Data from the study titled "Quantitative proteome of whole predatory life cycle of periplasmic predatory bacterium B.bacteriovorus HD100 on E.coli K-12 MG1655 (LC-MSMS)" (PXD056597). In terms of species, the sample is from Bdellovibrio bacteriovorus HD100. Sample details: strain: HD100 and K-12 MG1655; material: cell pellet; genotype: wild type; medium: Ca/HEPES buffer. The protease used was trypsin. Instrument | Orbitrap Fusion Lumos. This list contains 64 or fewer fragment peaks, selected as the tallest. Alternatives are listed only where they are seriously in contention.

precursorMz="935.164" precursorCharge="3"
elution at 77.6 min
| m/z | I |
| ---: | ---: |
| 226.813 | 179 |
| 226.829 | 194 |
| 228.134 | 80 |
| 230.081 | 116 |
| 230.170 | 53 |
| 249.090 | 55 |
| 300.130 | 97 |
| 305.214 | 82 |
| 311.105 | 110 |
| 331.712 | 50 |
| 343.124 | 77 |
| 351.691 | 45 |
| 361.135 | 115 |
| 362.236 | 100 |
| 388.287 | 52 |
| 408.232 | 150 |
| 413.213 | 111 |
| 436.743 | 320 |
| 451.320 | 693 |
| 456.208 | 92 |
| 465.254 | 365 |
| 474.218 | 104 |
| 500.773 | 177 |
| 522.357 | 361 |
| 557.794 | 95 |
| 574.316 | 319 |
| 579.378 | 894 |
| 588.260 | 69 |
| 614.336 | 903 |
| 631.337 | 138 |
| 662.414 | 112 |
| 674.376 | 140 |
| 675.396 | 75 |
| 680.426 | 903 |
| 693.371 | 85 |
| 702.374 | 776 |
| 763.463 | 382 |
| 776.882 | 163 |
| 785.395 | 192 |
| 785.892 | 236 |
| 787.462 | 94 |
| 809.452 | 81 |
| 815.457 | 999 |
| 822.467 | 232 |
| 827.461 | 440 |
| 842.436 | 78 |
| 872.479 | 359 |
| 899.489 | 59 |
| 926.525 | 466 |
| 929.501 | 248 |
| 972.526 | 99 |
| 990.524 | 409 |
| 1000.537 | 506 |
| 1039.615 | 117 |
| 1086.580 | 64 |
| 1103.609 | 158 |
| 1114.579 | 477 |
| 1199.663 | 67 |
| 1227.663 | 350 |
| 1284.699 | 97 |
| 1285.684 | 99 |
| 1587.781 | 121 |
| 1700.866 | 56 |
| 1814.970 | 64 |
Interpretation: [TMTpro]-GPDGALGGANLGTSDLLYM[Oxidation]TGAK[TMTpro]
Match confidence: almost certain
Next best: none found
Modifications: a TMTpro tag on the N-terminus, oxidation on M19 and a TMTpro tag on K23 | Share of listed intensity explained: 69% | Backbone bonds with an ion: 18 of 22 | Protein: Porin (Bd0459, Q6MQK7) | Protein positions: 134-156 | Protein's organism: Bdellovibrio bacteriovorus | Order not shown by the fragments: P2-D3, G12-D15
Ions assigned:
- int(NL), 228.13
- int(M[Oxidation]T), 249.09
- int(GGAN), 300.13
- whole tag, 305.21
- int(YM[Oxidation]), 311.11
- y_4-H2O(2+), 331.71
- int(GTSD), 361.14
- b_1, 362.24
- y_1, 451.32
- y_2, 522.36
- b_3, 574.32
- y_3, 579.38
- b_4, 631.34
- y_4-H2O, 662.41
- a_5, 674.38
- y_4, 680.43
- b_5, 702.37
- y_5-CH4SO, 763.46
- a_6, 787.46
- y_5-H2O, 809.45
- b_6, 815.46
- y_5, 827.46
- b_7, 872.48
- y_6-CH4SO, 926.53
- b_8, 929.50
- y_6, 990.52
- b_9, 1000.54
- y_7-CH4SO, 1039.62
- y_7-NH3, 1086.58
- y_7, 1103.61
- b_10, 1114.58
- y_8-NH3, 1199.66
- b_11, 1227.66
- b_15, 1587.78
- b_16, 1700.87